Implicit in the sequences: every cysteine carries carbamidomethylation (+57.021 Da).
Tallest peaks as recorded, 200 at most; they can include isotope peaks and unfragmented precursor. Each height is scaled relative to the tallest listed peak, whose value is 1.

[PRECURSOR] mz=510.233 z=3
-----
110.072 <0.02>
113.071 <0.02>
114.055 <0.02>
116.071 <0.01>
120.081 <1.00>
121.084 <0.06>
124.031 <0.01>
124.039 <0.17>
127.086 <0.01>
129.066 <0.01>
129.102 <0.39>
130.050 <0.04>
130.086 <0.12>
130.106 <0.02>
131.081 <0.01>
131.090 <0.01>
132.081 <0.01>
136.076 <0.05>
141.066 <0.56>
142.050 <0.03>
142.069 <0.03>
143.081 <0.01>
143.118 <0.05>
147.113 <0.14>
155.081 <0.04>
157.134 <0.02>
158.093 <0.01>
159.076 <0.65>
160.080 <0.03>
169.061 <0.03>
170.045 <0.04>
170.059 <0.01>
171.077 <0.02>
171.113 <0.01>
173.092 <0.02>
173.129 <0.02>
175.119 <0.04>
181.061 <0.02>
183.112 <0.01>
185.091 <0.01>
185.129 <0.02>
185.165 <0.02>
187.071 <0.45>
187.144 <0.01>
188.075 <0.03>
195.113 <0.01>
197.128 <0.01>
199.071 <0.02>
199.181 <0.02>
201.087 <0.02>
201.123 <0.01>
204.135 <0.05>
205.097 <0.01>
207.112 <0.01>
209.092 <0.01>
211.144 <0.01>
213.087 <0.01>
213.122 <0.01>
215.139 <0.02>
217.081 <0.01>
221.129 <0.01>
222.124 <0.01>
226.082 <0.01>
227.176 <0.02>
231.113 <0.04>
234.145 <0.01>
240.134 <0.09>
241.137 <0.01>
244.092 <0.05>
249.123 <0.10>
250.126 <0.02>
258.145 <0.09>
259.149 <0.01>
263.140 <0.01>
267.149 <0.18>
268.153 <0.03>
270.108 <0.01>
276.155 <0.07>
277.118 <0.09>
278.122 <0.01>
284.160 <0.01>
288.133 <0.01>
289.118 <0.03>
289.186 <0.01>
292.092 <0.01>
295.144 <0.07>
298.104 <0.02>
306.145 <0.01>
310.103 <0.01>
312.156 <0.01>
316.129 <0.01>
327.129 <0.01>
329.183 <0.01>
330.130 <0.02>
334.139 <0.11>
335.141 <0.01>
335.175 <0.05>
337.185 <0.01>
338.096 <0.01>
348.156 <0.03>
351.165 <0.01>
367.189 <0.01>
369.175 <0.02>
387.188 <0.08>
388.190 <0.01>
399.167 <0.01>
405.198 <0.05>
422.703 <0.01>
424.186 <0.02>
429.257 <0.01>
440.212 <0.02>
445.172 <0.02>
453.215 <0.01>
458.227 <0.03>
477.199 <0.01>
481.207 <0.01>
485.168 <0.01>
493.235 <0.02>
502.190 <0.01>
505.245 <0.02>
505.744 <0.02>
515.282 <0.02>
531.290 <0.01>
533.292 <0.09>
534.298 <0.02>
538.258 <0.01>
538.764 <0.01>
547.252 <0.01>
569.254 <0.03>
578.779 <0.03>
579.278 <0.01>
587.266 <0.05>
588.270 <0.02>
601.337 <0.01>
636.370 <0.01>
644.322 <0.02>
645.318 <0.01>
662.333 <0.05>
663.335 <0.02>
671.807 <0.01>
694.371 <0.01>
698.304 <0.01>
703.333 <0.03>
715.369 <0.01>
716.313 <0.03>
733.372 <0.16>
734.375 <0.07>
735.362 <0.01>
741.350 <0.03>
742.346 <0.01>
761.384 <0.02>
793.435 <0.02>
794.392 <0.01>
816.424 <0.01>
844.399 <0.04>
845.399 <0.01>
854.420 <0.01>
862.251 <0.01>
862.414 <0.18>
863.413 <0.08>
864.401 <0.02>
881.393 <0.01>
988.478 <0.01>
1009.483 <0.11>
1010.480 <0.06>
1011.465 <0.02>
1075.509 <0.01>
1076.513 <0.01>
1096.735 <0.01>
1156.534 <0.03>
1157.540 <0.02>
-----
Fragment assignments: 147.113 (y_1); 276.155 (y_2); 405.198 (y_3); 533.292 (y_4); 267.149 (y_4²⁺); 662.333 (y_5); 733.372 (y_6); 367.189 (y_6²⁺); 862.414 (y_7); 1009.483 (y_8); 505.245 (y_8²⁺); 578.779 (y_9²⁺); 671.807 (y_11²⁺); 187.071 (b_2); 244.092 (b_3); 129.102 (y_1-H2O); 130.086 (y_1-NH3); 258.145 (y_2-H2O); 387.188 (y_3-H2O); 515.282 (y_4-H2O); 644.322 (y_5-H2O); 844.399 (y_7-H2O); 422.703 (y_7-H2O²⁺); 169.061 (b_2-H2O); 226.082 (b_3-H2O); 502.190 (b_5-H2O); 159.076 (a_2); 173.092 (EA-CO internal); 201.087 (EA internal); 249.123 (EF-CO internal); 277.118 (EF internal); 295.144 (FF internal); 316.129 (GEF-H2O internal); 329.183 (AEK internal); 330.130 (EAE internal); 334.139 (GEF internal); 348.156 (FEA internal); 424.186 (EFF internal); 458.227 (EAEK internal); 477.199 (FEAE internal); 481.207 (GEFF internal); 120.081 (F immonium); 121.084 (F immonium 13C); 130.106 (y_1-H2O 13C); 131.090 (y_1-NH3 13C); 160.080 (a_2 13C); 188.075 (b_2 13C); 250.126 (EF-CO internal 13C); 259.149 (y_2-H2O 13C); 278.122 (EF internal 13C); 335.141 (GEF internal 13C); 388.190 (y_3-H2O 13C); 505.744 (y_8²⁺ 13C); 534.298 (y_4 13C); 579.278 (y_9²⁺ 13C); 663.335 (y_5 13C); 734.375 (y_6 13C); 845.399 (y_7-H2O 13C); 863.413 (y_7 13C); 1010.480 (y_8 13C)
Assignment: GEGEFFEAEKEEK, 0.99
Modifications: none
Matched intensity: 67%
Cleavages seen: 11 of 12
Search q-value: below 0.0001
Residues whose order the peaks leave open: G1-E2

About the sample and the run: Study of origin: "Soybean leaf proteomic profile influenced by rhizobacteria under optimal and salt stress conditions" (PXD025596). Species sampled: Glycine max. The sample: material: leaf; setting: growth chamber, vermiculite; time: 28 days after planting. Digestion: trypsin. Source instrument: Q Exactive HF.